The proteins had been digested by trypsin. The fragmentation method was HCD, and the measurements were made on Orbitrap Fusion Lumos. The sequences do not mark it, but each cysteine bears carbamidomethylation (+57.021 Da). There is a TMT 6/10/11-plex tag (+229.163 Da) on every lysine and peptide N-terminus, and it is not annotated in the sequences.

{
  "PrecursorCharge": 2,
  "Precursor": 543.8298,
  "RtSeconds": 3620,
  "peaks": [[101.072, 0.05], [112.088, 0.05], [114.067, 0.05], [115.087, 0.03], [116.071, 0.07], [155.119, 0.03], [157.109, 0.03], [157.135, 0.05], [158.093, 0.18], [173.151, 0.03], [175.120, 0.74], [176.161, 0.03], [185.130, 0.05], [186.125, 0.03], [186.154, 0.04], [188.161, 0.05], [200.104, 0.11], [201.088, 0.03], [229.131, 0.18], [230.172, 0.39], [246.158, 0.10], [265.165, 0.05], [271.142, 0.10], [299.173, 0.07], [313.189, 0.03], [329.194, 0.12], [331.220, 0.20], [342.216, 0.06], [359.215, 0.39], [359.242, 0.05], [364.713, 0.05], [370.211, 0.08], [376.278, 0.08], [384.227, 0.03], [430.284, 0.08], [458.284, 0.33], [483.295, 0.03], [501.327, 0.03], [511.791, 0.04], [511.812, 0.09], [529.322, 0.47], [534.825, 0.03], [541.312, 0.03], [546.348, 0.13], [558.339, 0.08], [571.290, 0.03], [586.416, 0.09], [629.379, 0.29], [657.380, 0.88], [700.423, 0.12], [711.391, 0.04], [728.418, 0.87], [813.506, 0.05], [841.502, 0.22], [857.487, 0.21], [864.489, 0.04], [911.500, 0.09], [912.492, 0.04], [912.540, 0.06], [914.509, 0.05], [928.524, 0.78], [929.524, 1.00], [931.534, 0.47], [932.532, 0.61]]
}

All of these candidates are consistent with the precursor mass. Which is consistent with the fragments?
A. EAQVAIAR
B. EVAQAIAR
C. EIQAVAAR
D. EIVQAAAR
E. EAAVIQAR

Final answer: B, EVAQAIAR. The b and y ion matches total 9 for A, 13 for B, 5 for C, 5 for D and 5 for E.

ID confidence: secure
Annotation:
657.380 → b4+
728.418 → b5+
175.120 → y1+
529.322 → b3+
230.172 → whole tag
359.215 → b1+
458.284 → b2+
629.379 → y6+
841.502 → b6+
331.220 → a1+
229.131 → y2-NH3+
158.093 → y1-NH3+
700.423 → a5+
200.104 → int. AQ
246.158 → y2+
271.142 → int. AQA
430.284 → y4+
558.339 → y5+
370.211 → int. VAQA
299.173 → int. VAQ
342.216 → y3-NH3+
912.540 → b7+
101.072 → immonium Q
813.506 → a6+
112.088 → immonium R-NH3
185.130 → int. AI
157.135 → int. AI-CO
359.242 → y3+
711.391 → b5-NH3+
541.312 → y5-NH3+
313.189 → int. QAI
501.327 → a3+
534.825 → precursor-H2O++
384.227 → int. AQAI
157.109 → y1-H2O+